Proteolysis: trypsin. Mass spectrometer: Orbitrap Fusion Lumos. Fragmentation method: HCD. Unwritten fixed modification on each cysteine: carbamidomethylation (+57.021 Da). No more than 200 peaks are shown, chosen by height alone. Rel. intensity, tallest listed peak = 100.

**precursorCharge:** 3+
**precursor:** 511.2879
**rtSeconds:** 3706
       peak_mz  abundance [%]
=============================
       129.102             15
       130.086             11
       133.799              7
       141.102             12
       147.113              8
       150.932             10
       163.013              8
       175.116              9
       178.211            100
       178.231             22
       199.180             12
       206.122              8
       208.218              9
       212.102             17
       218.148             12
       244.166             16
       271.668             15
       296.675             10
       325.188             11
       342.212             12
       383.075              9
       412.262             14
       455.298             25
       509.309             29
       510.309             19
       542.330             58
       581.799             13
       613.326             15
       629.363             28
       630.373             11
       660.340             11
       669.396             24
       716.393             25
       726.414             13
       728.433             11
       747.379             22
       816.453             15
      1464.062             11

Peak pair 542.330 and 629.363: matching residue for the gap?
Observed 87.033, residue mass 87.032, matched to serine (S).

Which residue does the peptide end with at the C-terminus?
That is lysine (K).

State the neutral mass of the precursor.
Using (m/z − 1.00728) × 3, the mass is 1530.842 Da.

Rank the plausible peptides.
K[+114.0429]VIVDFSSPNIAK (prob. 99%)

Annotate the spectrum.
147.113 -> y1 +K, 218.148 -> y2 +A, 542.330 -> y5 +PNI, 271.668 -> y5++, 629.363 -> y6 +S, 716.393 -> y7 +S, 342.212 -> b2 +K[+114.0429]V, 455.298 -> b3 +I, 669.396 -> b5 +VD, 816.453 -> b6 +F, 129.102 -> y1-H2O, 130.086 -> y1-NH3, 325.188 -> b2-NH3, 630.373 -> y6 13C

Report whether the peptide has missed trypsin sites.
No, none.

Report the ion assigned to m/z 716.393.
The m/z 716.393 peak is y7, meaning the last 7 residues (SSPNIAK), charge 1+.

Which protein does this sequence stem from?
Arginine--tRNA ligase, cytoplasmic (RARS1, P54136), residues 193 to 205.

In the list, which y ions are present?
y1, y2, y5, y6 and y7.